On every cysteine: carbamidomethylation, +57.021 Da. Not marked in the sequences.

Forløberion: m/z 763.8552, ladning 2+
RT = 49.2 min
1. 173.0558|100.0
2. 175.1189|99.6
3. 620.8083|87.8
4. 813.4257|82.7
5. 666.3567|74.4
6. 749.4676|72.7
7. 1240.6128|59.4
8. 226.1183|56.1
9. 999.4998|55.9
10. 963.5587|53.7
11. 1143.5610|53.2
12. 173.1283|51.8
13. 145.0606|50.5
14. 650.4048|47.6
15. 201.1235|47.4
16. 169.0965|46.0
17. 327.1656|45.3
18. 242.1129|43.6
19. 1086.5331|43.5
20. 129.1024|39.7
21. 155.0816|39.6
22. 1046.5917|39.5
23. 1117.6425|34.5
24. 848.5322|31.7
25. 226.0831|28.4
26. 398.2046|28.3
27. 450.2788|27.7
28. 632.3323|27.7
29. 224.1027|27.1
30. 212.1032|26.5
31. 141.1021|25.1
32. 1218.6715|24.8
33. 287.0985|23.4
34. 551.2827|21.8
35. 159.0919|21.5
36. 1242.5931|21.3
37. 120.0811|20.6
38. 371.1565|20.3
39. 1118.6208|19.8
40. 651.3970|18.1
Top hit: [Carbamyl]-ENPGSWFSEFKR
Conf.: confident
PTMs: carbamylation on the N-terminus; Explained intensity: 54%; Backbone bonds with an ion: 9 of 11; From protein: Collagen alpha-1(V) chain (COL5A1, P20908); Measured neutral mass: 1525.696 Da; Stretches of unproven order: S8-E9, F10-K11
Peak assignments: 120.0811 is immonium F, 145.0606 is a1, 155.0816 is internal-PG, 159.0919 is immonium W, 173.0558 is b1, 175.1189 is y1, 212.1032 is internal-NP, 224.1027 is internal-PGS-H2O, 242.1129 is internal-PGS, 287.0985 is b2, 450.2788 is y3, 620.8083 is y10 2+, 666.3567 is y5, 813.4257 is y6, 999.4998 is y7, 1086.5331 is y8, 1143.5610 is y9, 1240.6128 is y10

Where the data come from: organism=Homo sapiens. Sample conditions: material: lung tissue; clinical group: lung squamous cell carcinoma tumor; method: label-free LC-MS/MS, Q Exactive, basic reversed-phase fractionation; fraction: bRPLC fraction 12. The enzyme used for digestion was trypsin. The method of fragmentation was HCD.